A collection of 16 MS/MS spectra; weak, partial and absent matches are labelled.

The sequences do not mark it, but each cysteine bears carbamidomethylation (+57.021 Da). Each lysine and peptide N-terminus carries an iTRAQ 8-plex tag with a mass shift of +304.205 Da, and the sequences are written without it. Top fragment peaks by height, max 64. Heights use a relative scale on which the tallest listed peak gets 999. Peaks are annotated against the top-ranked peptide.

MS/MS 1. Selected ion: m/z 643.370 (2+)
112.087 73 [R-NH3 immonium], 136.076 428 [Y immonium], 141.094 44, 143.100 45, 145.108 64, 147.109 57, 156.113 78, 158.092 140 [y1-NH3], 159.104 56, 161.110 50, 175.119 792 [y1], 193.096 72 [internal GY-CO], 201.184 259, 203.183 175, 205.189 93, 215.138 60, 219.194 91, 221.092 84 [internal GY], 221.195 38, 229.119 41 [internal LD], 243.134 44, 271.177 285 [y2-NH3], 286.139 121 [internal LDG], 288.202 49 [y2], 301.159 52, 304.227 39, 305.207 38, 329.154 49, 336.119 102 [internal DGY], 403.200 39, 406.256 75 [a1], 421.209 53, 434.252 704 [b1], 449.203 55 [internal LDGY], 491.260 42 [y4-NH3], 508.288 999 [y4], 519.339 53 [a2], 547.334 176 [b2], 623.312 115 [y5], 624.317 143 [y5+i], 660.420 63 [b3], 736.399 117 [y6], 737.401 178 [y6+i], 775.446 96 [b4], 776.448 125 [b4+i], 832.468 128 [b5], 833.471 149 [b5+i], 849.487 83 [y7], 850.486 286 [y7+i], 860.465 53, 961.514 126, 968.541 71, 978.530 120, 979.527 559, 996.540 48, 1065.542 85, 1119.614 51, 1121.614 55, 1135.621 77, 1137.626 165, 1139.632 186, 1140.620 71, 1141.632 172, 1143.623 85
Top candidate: EILDGYLR selected as M+3
Assignment confidence: confident
Formula: C51[13C]7H95N14[15N]O17
Order not fixed by the main ion series: none

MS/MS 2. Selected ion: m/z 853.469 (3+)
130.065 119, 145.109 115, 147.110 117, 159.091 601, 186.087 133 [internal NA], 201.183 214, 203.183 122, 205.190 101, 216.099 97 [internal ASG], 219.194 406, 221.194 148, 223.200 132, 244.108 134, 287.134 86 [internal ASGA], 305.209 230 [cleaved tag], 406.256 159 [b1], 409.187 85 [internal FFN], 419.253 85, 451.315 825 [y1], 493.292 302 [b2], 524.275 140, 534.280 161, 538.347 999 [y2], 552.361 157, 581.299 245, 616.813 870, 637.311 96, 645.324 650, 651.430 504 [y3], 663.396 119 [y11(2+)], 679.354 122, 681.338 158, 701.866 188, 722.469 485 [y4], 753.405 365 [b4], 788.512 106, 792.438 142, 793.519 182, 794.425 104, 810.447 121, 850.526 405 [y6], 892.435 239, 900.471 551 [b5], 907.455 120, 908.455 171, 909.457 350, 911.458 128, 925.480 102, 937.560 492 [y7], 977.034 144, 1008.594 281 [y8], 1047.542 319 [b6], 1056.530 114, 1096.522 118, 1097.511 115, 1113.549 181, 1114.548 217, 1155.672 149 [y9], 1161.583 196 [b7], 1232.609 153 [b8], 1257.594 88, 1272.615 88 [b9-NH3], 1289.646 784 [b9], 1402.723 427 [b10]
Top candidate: TSPYFFNAGLFASGAALSK selected as M+1
Assignment confidence: confident
Formula: C106[13C]14H181N27[15N]2O32
Order not fixed by the main ion series: P3-Y4, G14-A15

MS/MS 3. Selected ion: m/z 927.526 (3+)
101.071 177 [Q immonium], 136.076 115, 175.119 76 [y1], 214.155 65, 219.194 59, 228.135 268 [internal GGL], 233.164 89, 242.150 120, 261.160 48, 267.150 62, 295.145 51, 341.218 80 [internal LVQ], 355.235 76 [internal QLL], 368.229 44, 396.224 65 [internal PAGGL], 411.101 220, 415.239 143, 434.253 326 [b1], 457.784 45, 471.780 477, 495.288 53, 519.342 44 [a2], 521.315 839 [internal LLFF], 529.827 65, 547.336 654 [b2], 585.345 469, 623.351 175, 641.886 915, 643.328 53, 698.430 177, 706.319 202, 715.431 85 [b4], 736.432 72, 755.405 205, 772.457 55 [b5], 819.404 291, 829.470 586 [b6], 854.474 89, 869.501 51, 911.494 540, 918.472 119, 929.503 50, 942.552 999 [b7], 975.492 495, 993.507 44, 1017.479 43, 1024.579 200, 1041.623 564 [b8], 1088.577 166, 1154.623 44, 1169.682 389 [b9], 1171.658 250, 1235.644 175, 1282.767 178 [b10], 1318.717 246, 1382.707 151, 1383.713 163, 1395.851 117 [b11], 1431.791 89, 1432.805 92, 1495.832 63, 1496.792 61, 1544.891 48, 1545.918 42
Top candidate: EIPAGGLVQLLFFIGVLESSVMR selected as M+1
Assignment confidence: confident
Formula: C122[13C]7H211N30[15N]O34S
Order not fixed by the main ion series: P3-A4, F12-M22

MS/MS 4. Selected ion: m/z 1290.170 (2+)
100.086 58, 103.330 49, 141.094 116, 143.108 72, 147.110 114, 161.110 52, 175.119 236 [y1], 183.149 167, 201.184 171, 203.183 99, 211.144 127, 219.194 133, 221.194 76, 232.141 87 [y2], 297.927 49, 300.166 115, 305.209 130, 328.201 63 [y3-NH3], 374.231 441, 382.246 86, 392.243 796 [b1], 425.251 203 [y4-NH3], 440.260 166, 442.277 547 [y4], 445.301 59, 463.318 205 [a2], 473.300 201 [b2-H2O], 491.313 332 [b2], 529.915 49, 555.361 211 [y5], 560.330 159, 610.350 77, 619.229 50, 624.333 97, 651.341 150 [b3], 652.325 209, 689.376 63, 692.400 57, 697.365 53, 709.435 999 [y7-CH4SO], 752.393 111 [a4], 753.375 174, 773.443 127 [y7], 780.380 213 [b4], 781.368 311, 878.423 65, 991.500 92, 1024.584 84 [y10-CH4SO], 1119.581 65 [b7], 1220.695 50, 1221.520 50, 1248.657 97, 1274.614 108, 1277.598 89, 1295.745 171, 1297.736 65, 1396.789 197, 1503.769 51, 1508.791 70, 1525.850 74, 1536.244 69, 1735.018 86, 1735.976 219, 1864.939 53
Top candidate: SVCEPLQ[+0.9840]TGITSIDAM[+15.9949]IPIGR
Assignment confidence: leaning
Competing matches: SVCEPLQTGITSIDAM[+15.9949]IPIGR selected as M+1 (doubtful)
Either deamidation, or the instrument picked a heavier isotope.

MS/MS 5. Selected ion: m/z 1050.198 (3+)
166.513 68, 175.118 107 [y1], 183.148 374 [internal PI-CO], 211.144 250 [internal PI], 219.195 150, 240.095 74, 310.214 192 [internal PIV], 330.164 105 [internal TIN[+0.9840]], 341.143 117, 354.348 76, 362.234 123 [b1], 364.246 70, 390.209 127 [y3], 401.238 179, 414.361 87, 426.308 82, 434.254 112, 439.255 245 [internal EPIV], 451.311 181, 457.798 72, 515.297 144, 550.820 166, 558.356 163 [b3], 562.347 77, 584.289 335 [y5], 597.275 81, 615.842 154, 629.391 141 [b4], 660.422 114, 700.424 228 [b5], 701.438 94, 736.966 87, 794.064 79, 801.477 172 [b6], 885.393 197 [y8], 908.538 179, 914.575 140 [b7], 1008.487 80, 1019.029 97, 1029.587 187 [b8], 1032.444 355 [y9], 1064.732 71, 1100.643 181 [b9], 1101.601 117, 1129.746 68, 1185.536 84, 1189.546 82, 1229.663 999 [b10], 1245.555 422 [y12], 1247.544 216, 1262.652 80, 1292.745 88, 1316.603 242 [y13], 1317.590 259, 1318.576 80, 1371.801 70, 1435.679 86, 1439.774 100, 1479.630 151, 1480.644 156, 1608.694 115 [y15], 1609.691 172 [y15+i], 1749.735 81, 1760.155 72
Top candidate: GPVAATIN[+0.9840]AEPIVEYAGGVFGEDGHSQR selected as M+2
Assignment confidence: fairly confident
Formula: C131[13C]7H212N37[15N]O46
Order not fixed by the main ion series: P2-V3, P11-V13, E14-Y15, G17-V19, G21-D23, G24-H25, S26-Q27

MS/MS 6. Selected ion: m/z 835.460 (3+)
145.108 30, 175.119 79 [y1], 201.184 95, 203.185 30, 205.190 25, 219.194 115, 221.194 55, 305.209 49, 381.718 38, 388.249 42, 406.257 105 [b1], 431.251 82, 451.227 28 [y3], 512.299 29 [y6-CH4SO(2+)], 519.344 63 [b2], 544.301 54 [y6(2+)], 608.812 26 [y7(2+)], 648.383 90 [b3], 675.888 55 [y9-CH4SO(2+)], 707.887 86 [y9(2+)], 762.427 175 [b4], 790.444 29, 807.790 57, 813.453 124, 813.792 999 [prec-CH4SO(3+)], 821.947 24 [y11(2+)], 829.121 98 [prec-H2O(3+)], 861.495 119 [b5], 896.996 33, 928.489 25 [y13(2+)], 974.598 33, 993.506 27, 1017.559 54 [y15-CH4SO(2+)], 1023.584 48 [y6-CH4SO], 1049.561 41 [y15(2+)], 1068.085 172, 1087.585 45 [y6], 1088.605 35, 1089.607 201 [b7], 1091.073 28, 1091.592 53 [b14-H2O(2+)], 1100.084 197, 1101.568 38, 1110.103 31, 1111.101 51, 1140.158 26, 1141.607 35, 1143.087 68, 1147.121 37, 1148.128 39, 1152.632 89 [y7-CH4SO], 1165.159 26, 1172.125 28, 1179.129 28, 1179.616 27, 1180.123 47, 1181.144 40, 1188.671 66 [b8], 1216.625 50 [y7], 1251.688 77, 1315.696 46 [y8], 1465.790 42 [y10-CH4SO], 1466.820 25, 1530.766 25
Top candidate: TLENVLDVVEGM[+15.9949]KFER selected as M+1
Assignment confidence: confident
Formula: C96[13C]14H183N27[15N]2O34S
Order not fixed by the main ion series: L6-D7, G11-K13, F14-E15

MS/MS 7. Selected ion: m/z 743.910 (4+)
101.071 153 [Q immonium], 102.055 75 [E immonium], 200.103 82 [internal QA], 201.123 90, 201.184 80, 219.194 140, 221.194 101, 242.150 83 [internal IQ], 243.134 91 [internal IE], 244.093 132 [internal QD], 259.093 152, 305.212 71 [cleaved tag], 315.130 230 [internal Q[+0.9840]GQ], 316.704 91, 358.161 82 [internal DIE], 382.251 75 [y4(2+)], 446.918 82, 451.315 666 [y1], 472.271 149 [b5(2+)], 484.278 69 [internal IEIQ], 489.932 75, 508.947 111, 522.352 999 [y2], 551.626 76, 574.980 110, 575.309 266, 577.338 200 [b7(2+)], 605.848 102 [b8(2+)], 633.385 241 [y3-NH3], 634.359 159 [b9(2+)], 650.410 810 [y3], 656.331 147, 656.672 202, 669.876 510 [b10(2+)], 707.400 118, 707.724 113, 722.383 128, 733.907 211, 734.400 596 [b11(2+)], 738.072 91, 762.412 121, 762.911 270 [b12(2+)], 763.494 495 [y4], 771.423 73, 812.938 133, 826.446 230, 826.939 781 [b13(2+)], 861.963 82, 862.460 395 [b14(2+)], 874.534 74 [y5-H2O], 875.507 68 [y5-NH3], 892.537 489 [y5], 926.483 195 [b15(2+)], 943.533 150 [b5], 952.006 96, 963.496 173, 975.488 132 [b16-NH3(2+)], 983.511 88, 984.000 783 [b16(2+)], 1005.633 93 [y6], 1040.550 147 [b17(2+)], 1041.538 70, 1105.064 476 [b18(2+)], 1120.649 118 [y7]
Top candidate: IM[+15.9949]IHQPLGGAQ[+0.9840]GQAQDIEIQAK selected as M+1
Assignment confidence: tentative
Competing matches: IM[+15.9949]IHQPLGGAQGQ[+0.9840]AQDIEIQAK selected as M+1 (doubtful); IM[+15.9949]IHQPLGGAQGQAQ[+0.9840]DIEIQAK selected as M+1 (doubtful)

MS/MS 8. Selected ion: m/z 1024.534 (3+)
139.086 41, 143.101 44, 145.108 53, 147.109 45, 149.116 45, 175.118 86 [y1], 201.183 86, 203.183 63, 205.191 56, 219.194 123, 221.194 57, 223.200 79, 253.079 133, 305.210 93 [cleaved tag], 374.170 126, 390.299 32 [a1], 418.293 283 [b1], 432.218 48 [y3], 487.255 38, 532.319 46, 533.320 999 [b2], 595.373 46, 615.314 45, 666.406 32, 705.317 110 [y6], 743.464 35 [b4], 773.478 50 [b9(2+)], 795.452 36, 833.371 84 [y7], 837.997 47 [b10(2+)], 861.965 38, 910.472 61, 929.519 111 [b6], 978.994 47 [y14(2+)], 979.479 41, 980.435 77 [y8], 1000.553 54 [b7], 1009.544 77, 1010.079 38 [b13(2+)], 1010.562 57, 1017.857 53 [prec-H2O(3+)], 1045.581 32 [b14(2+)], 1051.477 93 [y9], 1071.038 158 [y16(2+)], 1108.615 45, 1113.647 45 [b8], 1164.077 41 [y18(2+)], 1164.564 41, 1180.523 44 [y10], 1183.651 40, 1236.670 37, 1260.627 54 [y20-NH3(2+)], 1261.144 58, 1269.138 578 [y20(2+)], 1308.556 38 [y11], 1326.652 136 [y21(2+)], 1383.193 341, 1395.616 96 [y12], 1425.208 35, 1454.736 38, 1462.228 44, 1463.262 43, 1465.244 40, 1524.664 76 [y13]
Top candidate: LDPLADALKESQEAFQGSEQER selected as M+2
Assignment confidence: confident
Formula: C118[13C]14H213N35[15N]2O46
Order not fixed by the main ion series: P3-L4, A5-D6, G17-E19, Q20-E21

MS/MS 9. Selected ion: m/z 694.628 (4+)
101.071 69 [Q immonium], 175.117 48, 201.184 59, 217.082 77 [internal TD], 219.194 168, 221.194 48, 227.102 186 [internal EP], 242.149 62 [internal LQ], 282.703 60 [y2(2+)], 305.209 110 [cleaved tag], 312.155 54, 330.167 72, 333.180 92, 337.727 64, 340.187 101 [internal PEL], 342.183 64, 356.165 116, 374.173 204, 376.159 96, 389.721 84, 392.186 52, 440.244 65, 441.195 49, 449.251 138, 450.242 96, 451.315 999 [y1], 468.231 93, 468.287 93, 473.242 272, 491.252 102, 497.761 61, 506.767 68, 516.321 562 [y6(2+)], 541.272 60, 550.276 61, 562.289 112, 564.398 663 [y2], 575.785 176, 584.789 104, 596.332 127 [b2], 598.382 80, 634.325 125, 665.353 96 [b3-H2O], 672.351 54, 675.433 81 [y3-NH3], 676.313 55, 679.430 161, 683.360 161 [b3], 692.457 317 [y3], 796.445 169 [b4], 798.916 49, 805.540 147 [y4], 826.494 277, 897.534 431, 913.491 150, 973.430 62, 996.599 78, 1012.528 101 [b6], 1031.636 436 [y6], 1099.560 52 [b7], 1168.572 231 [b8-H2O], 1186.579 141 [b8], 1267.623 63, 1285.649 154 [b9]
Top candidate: YQSLTDSSVLDTEPELQIK selected as M+1
Assignment confidence: confident
Formula: C108[13C]14H200N28[15N]2O42
Order not fixed by the main ion series: Y1-Q2, T5-D6, L10-E13, P14-E15

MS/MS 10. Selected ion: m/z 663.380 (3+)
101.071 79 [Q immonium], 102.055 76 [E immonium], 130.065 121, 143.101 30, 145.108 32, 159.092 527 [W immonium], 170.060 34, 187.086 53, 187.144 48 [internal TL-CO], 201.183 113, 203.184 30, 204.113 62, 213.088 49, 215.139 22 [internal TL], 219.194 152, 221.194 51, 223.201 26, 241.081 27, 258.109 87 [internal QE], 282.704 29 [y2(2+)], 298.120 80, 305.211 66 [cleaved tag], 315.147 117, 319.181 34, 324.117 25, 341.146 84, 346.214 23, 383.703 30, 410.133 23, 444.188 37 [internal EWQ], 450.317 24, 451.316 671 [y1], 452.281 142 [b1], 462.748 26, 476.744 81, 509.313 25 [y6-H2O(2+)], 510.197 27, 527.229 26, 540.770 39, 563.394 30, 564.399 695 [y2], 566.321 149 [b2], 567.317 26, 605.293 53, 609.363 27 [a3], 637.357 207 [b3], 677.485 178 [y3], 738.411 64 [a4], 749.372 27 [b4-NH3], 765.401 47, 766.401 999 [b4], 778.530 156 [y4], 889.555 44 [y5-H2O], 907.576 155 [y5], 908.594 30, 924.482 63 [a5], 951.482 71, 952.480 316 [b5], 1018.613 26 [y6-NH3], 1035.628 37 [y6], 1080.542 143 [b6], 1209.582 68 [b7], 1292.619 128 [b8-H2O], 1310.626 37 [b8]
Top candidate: FNAEWQETLLK selected as M+1
Assignment confidence: confident
Formula: C78[13C]14H143N21[15N]2O25
Order not fixed by the main ion series: none

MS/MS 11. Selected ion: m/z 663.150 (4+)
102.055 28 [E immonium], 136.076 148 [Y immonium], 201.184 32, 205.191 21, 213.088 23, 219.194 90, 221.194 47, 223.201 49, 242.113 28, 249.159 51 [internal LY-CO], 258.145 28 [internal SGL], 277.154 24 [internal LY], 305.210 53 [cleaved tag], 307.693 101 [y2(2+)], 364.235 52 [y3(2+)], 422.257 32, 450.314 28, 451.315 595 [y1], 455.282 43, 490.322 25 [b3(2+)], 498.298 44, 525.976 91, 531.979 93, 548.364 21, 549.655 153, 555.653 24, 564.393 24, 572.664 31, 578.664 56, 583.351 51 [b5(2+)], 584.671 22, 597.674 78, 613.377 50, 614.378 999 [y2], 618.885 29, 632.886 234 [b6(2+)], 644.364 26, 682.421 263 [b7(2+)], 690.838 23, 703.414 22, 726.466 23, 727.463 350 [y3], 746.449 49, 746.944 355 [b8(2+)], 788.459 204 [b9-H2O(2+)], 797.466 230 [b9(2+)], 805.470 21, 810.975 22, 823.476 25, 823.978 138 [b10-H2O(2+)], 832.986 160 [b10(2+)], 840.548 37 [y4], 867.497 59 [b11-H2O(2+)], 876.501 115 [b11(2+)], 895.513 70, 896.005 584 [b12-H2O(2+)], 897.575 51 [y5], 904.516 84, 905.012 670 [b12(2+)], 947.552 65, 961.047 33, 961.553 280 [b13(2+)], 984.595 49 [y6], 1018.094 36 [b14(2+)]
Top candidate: KLEEGVVETASGLLYK selected as M+1
Assignment confidence: confident
Formula: C99[13C]21H202N27[15N]3O35
Order not fixed by the main ion series: K1-E3, E4-G5

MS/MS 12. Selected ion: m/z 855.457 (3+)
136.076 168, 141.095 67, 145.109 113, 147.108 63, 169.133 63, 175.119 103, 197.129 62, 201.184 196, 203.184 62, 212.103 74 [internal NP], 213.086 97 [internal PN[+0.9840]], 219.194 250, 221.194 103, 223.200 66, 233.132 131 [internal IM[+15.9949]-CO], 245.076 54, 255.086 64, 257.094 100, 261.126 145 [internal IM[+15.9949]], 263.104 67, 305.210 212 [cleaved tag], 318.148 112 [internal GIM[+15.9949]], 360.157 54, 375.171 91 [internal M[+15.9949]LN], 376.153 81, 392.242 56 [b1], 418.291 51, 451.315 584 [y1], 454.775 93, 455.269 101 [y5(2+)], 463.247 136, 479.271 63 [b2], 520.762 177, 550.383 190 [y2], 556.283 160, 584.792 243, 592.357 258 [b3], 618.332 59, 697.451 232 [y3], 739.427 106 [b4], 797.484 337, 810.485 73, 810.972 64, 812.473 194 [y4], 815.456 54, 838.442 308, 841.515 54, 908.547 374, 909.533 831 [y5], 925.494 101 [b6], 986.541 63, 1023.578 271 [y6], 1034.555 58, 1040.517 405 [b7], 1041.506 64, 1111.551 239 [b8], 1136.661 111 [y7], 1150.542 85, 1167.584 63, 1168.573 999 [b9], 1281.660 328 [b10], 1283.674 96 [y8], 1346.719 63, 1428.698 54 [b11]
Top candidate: SSIFDADAGIM[+15.9949]LNPN[+0.9840]FVK
Assignment confidence: fairly confident
Competing matches: SSIFDADAGIM[+15.9949]LN[+0.9840]PNFVK (doubtful)
These differ only in where the modification sits.
Formula: C101[13C]14H182N26[15N]2O35S
Order not fixed by the main ion series: D5-A6

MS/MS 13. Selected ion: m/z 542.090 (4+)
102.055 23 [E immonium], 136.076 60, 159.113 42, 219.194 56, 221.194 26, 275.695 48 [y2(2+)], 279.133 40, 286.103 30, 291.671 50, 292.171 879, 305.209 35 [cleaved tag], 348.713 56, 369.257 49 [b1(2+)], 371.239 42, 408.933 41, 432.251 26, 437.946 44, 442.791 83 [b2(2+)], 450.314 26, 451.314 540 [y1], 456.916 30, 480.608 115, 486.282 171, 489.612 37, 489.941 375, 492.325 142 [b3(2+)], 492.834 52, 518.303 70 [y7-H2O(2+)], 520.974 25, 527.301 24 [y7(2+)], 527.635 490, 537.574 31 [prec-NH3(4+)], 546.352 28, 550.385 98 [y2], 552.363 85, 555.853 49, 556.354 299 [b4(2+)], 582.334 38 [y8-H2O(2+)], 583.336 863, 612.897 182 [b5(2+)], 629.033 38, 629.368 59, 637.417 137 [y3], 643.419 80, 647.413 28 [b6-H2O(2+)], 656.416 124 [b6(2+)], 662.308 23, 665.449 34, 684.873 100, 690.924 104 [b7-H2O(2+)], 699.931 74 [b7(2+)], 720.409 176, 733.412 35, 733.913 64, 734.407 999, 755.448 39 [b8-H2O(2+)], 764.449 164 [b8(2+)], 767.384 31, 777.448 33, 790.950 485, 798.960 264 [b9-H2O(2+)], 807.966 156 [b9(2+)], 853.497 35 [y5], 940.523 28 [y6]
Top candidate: KFVQISSESVK selected as M+1
Assignment confidence: confident
Formula: C77[13C]21H166N23[15N]3O27
Order not fixed by the main ion series: none

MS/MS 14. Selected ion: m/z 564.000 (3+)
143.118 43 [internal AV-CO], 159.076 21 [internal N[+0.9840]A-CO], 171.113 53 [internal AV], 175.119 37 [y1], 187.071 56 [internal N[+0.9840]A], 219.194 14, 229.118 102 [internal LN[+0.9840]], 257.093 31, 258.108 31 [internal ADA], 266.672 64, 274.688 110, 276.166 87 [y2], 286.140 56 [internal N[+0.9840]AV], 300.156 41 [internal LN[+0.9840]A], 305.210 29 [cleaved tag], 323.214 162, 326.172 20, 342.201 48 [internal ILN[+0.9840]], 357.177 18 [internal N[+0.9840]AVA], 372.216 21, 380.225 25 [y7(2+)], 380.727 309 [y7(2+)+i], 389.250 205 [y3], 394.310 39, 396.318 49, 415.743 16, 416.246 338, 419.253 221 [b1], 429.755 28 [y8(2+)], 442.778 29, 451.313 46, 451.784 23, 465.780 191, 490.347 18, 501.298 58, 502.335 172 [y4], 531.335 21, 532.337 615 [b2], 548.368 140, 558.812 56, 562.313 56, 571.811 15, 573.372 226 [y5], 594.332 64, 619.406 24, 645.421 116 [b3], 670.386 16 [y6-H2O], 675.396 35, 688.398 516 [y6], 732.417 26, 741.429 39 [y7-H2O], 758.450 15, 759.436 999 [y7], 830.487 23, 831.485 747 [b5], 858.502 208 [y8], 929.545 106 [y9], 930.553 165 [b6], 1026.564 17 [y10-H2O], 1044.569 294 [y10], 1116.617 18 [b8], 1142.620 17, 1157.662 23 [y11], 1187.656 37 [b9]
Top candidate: NILN[+0.9840]AVADALLTR selected as M+1
Assignment confidence: fairly confident
Formula: C67[13C]7H129N20[15N]O23
Order not fixed by the main ion series: none

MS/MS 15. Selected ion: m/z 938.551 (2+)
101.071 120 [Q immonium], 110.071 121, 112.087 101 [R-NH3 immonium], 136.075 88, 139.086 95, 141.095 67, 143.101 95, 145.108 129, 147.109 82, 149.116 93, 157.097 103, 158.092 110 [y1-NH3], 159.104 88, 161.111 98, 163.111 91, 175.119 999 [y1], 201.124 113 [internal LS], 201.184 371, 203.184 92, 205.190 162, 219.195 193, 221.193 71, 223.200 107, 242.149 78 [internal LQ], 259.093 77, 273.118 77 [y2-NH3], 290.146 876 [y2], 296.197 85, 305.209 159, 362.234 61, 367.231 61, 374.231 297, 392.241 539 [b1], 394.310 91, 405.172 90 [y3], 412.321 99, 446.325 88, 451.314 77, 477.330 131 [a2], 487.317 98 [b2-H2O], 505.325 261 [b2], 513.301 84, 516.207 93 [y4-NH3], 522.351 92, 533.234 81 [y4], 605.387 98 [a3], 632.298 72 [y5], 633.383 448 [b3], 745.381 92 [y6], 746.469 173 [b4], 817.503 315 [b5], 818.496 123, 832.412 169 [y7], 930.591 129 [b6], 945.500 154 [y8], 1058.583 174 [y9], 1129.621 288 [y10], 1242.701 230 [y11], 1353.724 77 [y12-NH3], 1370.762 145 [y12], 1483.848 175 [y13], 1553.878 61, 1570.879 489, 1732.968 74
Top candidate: SLQLALLSLVQDDR selected as M+1
Assignment confidence: confident
Formula: C75[13C]7H143N22[15N]O26
Order not fixed by the main ion series: none

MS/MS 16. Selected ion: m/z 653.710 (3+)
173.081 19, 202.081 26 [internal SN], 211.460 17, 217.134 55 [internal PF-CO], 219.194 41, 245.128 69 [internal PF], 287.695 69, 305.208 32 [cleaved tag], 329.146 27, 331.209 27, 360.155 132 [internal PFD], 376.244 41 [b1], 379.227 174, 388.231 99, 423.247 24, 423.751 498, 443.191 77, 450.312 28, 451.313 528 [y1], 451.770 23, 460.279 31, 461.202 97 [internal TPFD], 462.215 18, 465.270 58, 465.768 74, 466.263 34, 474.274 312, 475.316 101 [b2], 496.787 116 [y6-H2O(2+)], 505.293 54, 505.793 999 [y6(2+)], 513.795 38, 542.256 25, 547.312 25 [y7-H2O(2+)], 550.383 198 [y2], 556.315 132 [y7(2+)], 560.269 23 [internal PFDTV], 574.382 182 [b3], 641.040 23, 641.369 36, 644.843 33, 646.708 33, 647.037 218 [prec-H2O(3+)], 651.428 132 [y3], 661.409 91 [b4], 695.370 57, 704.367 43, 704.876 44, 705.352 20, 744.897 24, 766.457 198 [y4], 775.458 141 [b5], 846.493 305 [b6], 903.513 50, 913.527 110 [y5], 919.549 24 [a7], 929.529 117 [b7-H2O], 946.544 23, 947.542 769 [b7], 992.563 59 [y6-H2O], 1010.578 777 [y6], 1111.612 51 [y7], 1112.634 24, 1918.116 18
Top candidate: AVVSNATPFDTVK selected as M+2
Assignment confidence: confident
Formula: C74[13C]14H145N21[15N]2O26
Order not fixed by the main ion series: none

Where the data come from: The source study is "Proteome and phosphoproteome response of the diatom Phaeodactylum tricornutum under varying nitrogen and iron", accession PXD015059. The sample was prepared from Phaeodactylum tricornutum. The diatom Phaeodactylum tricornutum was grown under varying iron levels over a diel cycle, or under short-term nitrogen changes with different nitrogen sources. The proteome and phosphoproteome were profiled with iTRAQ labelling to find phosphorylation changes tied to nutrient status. The proteins had been digested by trypsin. MS instrument: LTQ Orbitrap Velos.